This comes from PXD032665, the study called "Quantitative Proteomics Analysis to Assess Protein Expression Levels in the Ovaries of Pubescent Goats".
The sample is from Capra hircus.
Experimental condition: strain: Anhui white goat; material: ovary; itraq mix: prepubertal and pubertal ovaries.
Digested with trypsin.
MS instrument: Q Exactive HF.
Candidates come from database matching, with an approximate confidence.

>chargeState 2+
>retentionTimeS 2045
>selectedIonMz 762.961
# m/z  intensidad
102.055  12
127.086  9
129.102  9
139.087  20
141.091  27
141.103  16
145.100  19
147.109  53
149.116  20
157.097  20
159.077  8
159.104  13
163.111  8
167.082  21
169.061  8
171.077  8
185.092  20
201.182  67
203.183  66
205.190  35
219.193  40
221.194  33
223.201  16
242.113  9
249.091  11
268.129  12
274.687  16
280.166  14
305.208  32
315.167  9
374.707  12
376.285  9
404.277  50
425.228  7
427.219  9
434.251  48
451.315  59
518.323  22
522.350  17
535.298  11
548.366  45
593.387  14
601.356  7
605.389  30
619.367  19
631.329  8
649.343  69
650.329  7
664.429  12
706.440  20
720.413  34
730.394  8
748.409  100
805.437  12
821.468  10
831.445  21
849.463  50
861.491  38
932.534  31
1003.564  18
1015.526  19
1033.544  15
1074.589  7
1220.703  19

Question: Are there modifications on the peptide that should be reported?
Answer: Yes. To be listed: an iTRAQ 8-plex tag on the N-terminus and an iTRAQ 8-plex tag on K9.

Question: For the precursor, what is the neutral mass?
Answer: Neutral mass = 2 × (m/z − 1.00728) = 1523.907 Da.

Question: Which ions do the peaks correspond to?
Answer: 451.315: y1 +K(itraq8) | 522.350: y2 +A | 593.387: y3 +A | 664.429: y4 +A | 434.251: b1 +(itraq8)-E | 535.298: b2 +T | 649.343: b3 +N | 748.409: b4 +V | 861.491: b5 +L | 932.534: b6 +A | 1003.564: b7 +A | 631.329: b3-H2O | 730.394: b4-H2O | 720.413: a4 | 102.055: immonium E | 305.208: cleaved tag

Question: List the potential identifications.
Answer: (itraq8)-ETNVLAAAK(itraq8)
P(correct): 99%

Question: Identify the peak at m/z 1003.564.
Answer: What appears at m/z 1003.564 is b7, namely the first 7 residues (ETNVLAA), charge 1+.

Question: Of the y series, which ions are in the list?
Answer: y1, y2, y3 and y4.